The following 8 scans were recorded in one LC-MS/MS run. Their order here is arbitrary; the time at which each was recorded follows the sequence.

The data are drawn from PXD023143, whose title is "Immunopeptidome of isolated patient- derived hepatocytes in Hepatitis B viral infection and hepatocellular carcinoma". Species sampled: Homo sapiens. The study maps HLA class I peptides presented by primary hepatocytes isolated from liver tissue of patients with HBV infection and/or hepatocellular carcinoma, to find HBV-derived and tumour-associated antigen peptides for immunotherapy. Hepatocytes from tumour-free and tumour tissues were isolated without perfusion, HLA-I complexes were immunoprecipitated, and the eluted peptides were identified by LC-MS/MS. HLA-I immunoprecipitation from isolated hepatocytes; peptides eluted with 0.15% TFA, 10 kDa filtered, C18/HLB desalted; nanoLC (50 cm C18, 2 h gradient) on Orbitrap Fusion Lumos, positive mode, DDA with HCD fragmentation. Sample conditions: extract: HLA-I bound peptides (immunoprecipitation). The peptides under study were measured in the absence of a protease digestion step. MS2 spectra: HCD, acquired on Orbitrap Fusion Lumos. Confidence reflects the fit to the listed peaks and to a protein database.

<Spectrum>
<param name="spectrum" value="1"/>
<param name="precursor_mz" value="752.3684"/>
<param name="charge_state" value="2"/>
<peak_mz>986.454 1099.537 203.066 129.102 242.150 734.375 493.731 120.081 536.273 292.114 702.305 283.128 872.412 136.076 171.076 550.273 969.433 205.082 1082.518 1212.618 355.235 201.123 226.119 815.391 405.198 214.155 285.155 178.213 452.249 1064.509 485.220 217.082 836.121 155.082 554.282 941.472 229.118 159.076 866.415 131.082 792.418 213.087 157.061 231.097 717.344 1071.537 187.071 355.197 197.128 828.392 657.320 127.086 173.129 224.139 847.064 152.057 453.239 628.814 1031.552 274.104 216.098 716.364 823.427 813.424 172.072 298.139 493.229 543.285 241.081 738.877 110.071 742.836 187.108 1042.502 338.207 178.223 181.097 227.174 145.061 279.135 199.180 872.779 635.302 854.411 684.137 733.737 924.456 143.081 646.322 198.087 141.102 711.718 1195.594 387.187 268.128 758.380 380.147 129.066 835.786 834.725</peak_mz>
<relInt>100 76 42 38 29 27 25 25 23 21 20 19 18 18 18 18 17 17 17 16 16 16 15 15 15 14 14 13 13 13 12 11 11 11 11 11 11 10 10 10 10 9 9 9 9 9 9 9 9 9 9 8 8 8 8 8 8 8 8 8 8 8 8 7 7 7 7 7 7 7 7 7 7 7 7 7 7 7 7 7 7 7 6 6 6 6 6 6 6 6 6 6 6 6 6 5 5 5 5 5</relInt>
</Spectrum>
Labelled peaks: 131.08 = a2+; 159.08 = b2+; 187.07 = y2-H2O+; 205.08 = y2+; 274.10 = y3-H2O+; 285.16 = int. IGN; 292.11 = y3+; 387.19 = y4-H2O+; 405.20 = y4+; 485.22 = b10-NH3++; 493.73 = b10++; 550.27 = b11++; 702.31 = b7+; 815.39 = b8+; 872.41 = b9+; 969.43 = b10-NH3+; 986.45 = b10+; 1071.54 = a11+; 1082.52 = b11-NH3+; 1099.54 = b11+; 1195.59 = b12-NH3+; 1212.62 = b12+
Possible sequences: {"SANGDKEIGNIISDA": "99%"}
Retention time: 58.7 min

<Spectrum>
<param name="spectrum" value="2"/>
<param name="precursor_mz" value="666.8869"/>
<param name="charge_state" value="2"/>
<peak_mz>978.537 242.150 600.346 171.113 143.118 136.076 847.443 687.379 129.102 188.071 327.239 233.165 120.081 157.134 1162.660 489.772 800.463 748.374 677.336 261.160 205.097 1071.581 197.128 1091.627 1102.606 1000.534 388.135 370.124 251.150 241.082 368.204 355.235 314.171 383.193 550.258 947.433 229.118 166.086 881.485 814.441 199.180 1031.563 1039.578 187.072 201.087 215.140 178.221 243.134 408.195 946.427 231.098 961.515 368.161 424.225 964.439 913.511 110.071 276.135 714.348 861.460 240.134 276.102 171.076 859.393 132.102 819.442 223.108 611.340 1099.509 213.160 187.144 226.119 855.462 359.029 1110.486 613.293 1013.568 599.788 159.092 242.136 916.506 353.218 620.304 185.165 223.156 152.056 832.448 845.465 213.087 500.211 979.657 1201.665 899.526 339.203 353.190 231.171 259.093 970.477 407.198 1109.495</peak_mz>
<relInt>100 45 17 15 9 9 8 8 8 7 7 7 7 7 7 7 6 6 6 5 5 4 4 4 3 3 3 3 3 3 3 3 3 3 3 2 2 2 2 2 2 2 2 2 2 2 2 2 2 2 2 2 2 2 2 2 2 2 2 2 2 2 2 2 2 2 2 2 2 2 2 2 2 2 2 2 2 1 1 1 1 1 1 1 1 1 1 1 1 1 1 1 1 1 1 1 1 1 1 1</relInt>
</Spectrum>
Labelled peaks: 132.10 = y1+; 143.12 = a2+; 171.11 = b2+; 187.07 = int. DA; 213.09 = int. PD; 213.16 = y2-H2O+; 231.17 = y2+; 242.15 = b3+; 327.24 = a4+; 355.24 = b4+; 368.20 = int. PNR; 383.19 = int. PDAV; 489.77 = y9++; 611.34 = y6+; 677.34 = int. PNRPPD; 881.49 = y8+; 961.52 = y9-NH3+; 978.54 = y9+; 1031.56 = b10+; 1091.63 = y10+; 1102.61 = b11+; 1162.66 = y11+; 1201.67 = b12+
Possible sequences: {"AVAIPNRPPDAVL": "99%"}
Retention time: 64.2 min

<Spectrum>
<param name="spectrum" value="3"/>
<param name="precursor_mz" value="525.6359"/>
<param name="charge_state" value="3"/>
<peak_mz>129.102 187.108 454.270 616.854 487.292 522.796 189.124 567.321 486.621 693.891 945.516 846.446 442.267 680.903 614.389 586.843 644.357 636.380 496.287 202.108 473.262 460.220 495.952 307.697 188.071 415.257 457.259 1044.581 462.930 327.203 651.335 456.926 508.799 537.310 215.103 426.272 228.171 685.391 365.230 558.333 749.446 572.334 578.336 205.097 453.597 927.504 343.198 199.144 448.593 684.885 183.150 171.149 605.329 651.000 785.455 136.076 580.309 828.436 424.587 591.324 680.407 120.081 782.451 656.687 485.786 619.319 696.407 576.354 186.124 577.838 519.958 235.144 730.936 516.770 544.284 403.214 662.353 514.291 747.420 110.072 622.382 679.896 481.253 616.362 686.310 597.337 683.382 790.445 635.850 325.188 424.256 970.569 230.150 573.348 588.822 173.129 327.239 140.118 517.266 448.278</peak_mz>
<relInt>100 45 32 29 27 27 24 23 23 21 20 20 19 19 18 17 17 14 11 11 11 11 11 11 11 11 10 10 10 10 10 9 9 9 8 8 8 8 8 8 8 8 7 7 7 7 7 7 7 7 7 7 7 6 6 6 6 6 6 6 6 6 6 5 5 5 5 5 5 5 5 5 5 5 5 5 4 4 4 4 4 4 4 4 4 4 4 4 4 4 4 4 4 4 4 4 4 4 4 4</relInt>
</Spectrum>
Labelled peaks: 136.08 = Imm-Y; 187.11 = a2+; 189.12 = y2+; 215.10 = b2+; 307.70 = y6++; 325.19 = b3-H2O+; 327.20 = int. PTK; 327.24 = int. VKV; 343.20 = b3+; 424.26 = b4-H2O+; 426.27 = int. PTKV; 442.27 = b4+; 454.27 = y13+++; 485.79 = y10++; 487.29 = y14+++; 519.96 = precursor-NH3+++; 567.32 = y11++; 580.31 = b11++; 605.33 = b5+; 614.39 = y6+; 616.85 = y12++; 635.85 = b12-NH3++; 644.36 = b12++; 662.35 = b6+; 680.90 = y13++; 684.89 = b13-H2O++; 685.39 = b13-H2O++ M+1; 693.89 = b13++; 785.46 = y8+; 790.45 = b7+; 970.57 = y10+
Possible sequences: {"DVKVYGKGNPTKVVA": "99%"}
Retention time: 37.3 min

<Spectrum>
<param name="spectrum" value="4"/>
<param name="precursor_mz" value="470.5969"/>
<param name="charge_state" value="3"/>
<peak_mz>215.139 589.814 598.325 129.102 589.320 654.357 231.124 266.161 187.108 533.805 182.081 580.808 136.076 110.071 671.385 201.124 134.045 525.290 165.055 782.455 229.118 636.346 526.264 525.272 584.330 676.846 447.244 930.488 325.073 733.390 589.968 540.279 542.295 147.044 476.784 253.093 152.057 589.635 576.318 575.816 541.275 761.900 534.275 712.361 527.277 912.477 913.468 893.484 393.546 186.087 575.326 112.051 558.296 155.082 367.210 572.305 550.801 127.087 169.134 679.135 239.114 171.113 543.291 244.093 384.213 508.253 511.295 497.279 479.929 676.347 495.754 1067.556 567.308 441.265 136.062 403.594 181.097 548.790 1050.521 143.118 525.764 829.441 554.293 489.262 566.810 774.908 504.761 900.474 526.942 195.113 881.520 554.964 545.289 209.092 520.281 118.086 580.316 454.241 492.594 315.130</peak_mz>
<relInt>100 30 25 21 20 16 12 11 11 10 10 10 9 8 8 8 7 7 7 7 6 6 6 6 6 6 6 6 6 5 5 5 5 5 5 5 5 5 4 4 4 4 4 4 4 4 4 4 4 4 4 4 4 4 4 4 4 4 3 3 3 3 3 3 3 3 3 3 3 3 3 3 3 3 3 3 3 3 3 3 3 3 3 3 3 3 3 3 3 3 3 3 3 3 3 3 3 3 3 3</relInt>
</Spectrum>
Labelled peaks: 110.07 = Imm-H; 118.09 = y1+; 143.12 = int. VA-CO; 171.11 = int. VA; 186.09 = int. AN; 201.12 = int. SL; 215.14 = y2+; 239.11 = int. HT; 244.09 = int. NE; 266.16 = b2+; 315.13 = int. ANE; 367.21 = b3+; 441.27 = b8++; 454.24 = b4+; 476.78 = b9++; 525.29 = b10-NH3++; 533.81 = b10++; 541.28 = b5+; 589.32 = b11-H2O++; 589.81 = b11-NH3++; 598.33 = b11++; 636.35 = b6-H2O+; 654.36 = b6+; 782.46 = b7+; 881.52 = b8+
Possible sequences: {"KHTSSLKVANEPV": "99%"}
Retention time: 32.8 min

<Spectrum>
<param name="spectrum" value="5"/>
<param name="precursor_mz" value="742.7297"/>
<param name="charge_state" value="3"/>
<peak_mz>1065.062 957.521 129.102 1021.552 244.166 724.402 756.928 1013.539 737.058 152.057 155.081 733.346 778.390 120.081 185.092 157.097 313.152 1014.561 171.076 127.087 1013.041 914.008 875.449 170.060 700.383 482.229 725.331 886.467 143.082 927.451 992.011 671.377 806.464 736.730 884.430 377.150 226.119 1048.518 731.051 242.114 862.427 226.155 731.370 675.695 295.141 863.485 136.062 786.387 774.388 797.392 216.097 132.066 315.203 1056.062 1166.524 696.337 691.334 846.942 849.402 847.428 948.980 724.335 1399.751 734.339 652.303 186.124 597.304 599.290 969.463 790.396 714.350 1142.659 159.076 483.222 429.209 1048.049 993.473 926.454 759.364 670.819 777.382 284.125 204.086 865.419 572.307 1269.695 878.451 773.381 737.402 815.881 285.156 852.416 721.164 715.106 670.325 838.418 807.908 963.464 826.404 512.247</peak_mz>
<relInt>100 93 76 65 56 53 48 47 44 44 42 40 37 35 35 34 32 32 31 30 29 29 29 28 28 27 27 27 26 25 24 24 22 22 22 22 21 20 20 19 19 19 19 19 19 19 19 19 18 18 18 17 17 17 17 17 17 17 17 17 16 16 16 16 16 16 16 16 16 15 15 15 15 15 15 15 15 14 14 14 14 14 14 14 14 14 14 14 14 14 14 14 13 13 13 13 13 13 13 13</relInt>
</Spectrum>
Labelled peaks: 129.10 = y1-H2O+; 157.10 = a2+; 185.09 = b2+; 226.16 = y2-H2O+; 244.17 = y2+; 285.16 = a3+; 295.14 = b3-H2O+; 313.15 = b3+; 315.20 = y3+; 483.22 = b5-H2O+; 696.34 = b7-H2O+; 700.38 = y13++; 714.35 = b7+; 736.73 = precursor-H2O+++; 737.06 = precursor-NH3+++; 756.93 = y14++; 773.38 = y7+; 806.46 = y15++; 863.49 = y16++; 886.47 = y8+; 914.01 = y17++; 957.52 = y18++; 992.01 = b19++; 1013.04 = y19-NH3++; 1013.54 = y19-NH3++ M+1; 1014.56 = y9+; 1021.55 = y19++; 1056.06 = y20-H2O++; 1065.06 = y20++; 1142.66 = y10+; 1399.75 = y13+
Possible sequences: {"PSQSTNVLGEAKKLNESQAPK": "99%"}
Retention time: 44.2 min

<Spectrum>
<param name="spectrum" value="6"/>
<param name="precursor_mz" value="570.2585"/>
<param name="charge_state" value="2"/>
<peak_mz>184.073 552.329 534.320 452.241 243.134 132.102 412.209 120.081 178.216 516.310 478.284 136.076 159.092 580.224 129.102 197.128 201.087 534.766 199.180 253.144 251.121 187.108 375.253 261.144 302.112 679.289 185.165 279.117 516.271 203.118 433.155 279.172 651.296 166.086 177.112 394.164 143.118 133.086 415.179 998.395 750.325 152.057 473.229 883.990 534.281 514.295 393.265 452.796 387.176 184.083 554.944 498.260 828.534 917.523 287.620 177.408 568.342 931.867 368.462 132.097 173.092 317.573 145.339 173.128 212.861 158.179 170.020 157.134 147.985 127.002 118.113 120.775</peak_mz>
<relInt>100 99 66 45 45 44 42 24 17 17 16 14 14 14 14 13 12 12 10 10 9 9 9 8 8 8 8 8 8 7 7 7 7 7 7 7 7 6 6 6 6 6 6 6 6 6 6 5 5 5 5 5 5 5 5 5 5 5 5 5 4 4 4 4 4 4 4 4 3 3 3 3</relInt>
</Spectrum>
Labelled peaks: 120.08 = Imm-F; 132.10 = y1+; 159.09 = Imm-W; 243.13 = y2-H2O+; 251.12 = a2+; 261.14 = y2+; 279.12 = b2+; 580.22 = b4+; 651.30 = a5+; 679.29 = b5+; 750.33 = b6+
Possible sequences: {"FMWDVAEEL": "99%"}
Retention time: 95.3 min

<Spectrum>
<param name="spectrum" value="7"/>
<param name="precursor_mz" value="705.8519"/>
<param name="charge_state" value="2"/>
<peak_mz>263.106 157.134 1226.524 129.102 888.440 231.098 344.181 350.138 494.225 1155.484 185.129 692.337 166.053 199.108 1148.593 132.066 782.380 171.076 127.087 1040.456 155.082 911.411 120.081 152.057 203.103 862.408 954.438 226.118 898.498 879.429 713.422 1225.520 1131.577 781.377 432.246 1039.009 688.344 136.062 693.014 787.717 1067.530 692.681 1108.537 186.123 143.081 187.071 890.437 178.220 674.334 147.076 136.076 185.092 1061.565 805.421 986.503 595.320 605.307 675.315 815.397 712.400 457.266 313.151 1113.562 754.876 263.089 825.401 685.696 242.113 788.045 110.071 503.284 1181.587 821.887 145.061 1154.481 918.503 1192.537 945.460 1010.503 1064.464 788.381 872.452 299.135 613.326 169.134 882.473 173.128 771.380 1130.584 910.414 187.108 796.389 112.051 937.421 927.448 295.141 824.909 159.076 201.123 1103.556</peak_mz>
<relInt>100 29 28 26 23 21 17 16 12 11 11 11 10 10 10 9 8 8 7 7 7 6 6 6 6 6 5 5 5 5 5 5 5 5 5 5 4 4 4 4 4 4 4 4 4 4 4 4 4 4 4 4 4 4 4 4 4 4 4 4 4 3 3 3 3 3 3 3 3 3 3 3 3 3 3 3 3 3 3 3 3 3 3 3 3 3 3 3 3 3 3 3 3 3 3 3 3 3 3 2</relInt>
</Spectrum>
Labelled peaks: 136.08 = Imm-Y; 166.05 = y1+; 199.11 = y2-CH4SO+; 203.10 = a2+; 231.10 = b2+; 263.11 = y2+; 344.18 = b3+; 350.14 = y3+; 457.27 = b4+; 713.42 = b6+; 890.44 = y8-CH4SO+; 898.50 = b8+; 954.44 = y8+; 1061.57 = b9+; 1130.58 = b10-H2O+; 1131.58 = b10-NH3+; 1148.59 = b10+
Possible sequences: {"TELLKQGQYSPM(+15.99)": "99%"}
Probably co-isolated: AIADEEDYAGEVK (2+), giving 185.13 = b2+; 432.25 = y4+; 503.28 = y5+; 781.38 = y7+; 910.41 = y8+; 1154.48 = y10+; 1225.52 = y11+
Retention time: 44.7 min

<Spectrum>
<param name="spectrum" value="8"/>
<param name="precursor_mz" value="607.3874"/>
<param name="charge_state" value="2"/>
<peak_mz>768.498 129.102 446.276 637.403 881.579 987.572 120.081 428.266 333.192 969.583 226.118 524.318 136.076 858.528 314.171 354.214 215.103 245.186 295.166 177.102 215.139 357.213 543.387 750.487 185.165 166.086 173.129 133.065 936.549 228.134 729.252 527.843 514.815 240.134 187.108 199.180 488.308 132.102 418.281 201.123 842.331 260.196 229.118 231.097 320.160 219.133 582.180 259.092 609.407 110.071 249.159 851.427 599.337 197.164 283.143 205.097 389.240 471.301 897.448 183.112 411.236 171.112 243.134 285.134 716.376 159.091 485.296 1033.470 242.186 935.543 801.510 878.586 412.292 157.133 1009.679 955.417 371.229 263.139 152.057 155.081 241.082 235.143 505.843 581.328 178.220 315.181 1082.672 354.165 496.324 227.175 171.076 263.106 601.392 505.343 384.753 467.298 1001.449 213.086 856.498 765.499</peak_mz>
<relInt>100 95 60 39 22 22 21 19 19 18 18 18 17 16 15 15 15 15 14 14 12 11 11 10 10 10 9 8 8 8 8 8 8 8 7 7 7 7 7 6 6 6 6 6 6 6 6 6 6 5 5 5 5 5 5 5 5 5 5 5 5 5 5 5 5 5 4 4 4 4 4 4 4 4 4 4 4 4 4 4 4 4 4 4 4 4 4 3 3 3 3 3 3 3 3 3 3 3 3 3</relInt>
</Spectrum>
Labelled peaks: 120.08 = Imm-F; 132.10 = y1+; 177.10 = a2+; 205.10 = b2+; 227.18 = y2-H2O+; 245.19 = y2+; 315.18 = b3-H2O+; 333.19 = b3+; 354.21 = int. PQK; 384.75 = y7++; 411.24 = int. PQKG; 412.29 = int. KGIL; 418.28 = a4+; 428.27 = b4-H2O+; 446.28 = b4+; 467.30 = int. KIPQ; 485.30 = b9++; 505.34 = y9++; 505.84 = y9++ M+1; 524.32 = int. PQKGI; 543.39 = y5+; 637.40 = int. PQKGIL; 768.50 = y7+; 856.50 = b8+; 881.58 = y8+; 969.58 = b9+; 1009.68 = y9+; 1082.67 = b10+
Possible sequences: {"GFKIPQKGILI": "99%"}
Retention time: 67.2 min